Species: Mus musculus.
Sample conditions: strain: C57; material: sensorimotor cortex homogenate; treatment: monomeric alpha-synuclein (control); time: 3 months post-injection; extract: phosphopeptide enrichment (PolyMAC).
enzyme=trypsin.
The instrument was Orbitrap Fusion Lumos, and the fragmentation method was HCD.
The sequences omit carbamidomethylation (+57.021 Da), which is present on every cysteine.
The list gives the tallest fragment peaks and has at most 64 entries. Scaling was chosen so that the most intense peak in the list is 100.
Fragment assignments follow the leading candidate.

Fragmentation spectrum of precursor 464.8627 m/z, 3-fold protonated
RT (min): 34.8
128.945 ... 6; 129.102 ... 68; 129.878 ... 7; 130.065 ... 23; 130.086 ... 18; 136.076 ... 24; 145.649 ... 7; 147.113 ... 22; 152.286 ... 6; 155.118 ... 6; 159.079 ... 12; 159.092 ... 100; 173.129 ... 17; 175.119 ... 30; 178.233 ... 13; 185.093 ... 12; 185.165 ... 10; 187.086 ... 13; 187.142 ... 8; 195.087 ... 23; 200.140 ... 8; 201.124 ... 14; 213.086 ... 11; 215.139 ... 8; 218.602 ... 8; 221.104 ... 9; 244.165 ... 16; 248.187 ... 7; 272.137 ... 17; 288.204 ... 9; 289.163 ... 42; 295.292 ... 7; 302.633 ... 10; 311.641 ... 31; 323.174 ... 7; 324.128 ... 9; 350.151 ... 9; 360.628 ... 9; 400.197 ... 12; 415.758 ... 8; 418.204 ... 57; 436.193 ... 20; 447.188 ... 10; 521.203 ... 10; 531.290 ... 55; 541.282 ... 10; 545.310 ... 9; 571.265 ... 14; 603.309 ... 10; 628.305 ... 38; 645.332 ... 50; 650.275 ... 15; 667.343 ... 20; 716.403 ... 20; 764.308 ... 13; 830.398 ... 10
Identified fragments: 159.09 (immonium W); 418.20 (y3); 531.29 (y4); 645.33 (y5); 289.16 (y2); 628.31 (y5-NH3); 175.12 (y1); 195.09 (b2); 272.14 (y2-NH3); 650.28 (b6-H3PO4); 764.31 (b7-H3PO4); 400.20 (y3-H2O); 324.13 (b3); 323.17 (y5 2+)
Assignment: HGES(ph)AWNLENR
Confidence: 99%
Modifications: phosphorylation on S4
Theoretical neutral mass: 1391.5619 Da
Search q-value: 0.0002
Protein's organism: Mus musculus
Stretches of unproven order: H1-G2, S4-W6